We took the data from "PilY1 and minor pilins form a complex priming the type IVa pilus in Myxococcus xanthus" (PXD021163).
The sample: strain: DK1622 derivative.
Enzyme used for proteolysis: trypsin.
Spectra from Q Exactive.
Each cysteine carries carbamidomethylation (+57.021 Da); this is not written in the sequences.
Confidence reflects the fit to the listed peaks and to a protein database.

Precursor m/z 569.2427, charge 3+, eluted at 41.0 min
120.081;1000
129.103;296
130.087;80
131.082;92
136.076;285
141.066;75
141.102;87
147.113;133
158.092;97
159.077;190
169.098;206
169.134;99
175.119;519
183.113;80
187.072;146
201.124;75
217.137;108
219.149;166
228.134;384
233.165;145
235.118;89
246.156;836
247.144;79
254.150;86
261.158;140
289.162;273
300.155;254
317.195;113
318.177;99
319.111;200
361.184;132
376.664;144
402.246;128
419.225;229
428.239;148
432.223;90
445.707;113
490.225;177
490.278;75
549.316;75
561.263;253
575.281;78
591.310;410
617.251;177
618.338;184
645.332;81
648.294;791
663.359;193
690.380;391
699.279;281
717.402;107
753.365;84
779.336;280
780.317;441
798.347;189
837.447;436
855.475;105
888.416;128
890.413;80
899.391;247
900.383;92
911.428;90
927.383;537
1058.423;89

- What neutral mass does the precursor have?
  (m/z − 1.00728) × 3 = 1704.706 Da.

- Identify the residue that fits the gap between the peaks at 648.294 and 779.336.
  The residue mass of methionine (M) is 131.040, which matches the gap of 131.042.

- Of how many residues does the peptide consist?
  A total of 14 residues.

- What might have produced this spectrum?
  DTERDYFMSAEDAR (99%)

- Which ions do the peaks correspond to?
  {"120.081": "Imm-F", "131.082": "int(SA-CO)", "136.076": "Imm-Y", "141.066": "int(SA-H2O)", "158.092": "y1-NH3", "159.077": "int(SA)", "175.119": "y1", "187.072": "int(DA)", "246.156": "y2", "361.184": "y3", "490.225": "y4", "561.263": "y5", "617.251": "b5", "648.294": "y6", "779.336": "y7", "780.317": "b6", "899.391": "a7", "927.383": "b7", "1058.423": "b8"}